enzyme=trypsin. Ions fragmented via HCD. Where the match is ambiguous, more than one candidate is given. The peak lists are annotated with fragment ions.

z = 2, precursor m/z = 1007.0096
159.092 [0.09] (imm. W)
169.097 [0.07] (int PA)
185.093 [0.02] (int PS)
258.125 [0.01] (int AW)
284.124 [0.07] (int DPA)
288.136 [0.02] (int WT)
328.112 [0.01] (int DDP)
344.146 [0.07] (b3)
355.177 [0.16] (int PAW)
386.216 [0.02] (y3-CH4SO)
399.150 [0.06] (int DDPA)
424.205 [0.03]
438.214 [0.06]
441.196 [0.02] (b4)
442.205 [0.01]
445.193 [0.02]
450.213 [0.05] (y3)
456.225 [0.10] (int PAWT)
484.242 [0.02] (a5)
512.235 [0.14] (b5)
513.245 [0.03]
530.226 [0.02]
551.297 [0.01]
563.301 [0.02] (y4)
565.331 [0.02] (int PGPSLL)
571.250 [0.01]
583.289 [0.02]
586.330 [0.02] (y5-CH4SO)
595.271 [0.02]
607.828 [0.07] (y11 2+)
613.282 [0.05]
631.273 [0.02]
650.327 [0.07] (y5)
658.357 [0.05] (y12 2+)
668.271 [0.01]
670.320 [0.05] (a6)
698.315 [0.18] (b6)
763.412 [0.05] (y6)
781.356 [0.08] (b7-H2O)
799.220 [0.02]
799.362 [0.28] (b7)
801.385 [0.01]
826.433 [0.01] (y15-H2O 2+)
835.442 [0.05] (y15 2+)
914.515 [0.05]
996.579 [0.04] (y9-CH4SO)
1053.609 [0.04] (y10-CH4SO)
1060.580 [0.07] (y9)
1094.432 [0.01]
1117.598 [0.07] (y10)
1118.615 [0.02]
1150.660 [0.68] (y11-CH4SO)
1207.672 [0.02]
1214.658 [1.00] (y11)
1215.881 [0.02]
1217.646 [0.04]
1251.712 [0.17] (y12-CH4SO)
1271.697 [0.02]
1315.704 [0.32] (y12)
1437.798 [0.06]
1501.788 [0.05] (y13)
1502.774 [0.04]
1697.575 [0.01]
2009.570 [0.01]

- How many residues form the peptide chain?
  18 residues.

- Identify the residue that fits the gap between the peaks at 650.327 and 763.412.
  Taking the difference yields 113.085, in agreement with leucine or isoleucine (L/I), residue mass 113.084.

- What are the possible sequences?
  1. LDDPAWTPGPSLLSLQM(ox)R	99%

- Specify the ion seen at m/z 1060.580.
  The ion observed at m/z 1060.580 is y9. It represents the last 9 residues (PSLLSLQMR), charge 1+.

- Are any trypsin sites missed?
  No missed cleavages.